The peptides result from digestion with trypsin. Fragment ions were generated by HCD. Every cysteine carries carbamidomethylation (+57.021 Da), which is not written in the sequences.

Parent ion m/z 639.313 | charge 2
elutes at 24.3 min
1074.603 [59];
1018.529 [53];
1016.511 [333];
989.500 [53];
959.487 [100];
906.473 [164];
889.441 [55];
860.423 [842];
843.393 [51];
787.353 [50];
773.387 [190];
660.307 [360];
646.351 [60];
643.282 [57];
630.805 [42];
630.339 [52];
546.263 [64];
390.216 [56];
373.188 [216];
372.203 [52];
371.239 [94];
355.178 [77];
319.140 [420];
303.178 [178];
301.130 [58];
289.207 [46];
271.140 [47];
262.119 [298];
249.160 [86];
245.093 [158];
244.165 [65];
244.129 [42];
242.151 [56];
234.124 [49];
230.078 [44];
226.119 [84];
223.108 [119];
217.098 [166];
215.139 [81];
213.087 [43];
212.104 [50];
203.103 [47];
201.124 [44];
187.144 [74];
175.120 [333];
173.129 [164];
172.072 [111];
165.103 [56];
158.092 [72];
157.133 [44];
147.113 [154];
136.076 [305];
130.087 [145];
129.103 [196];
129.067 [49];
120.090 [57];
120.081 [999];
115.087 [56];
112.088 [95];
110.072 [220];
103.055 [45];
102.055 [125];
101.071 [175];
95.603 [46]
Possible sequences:
- FNGVSINNEQR - 0.90
Modified residues: none
Elemental formula: C53H84N18O19
Theoretical neutral mass: 1276.6160 Da
Explained intensity: 63%
Bond coverage: 8 of 10
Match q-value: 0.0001
Observed mass: 1276.611 Da
Stretches of unproven order: F1-N2, N8-E9
Fragment assignments:
imm Q: 101.071
imm E: 102.055
imm R-NH3: 112.088
imm F: 120.081
y1-NH3: 158.092
NG internal: 172.072
SI-CO internal: 173.129
y1: 175.120
SI internal: 201.124
GVS-H2O internal: 226.119
a2: 234.124
GVS internal: 244.129
b2-NH3: 245.093
b2: 262.119
NGV internal: 271.140
b3-H2O: 301.130
y2: 303.178
b3: 319.140
y4: 546.263
precursor-NH3²⁺: 630.805
y5-NH3: 643.282
y5: 660.307
y6: 773.387
y7-NH3: 843.393
y7: 860.423
y8: 959.487
y9: 1016.511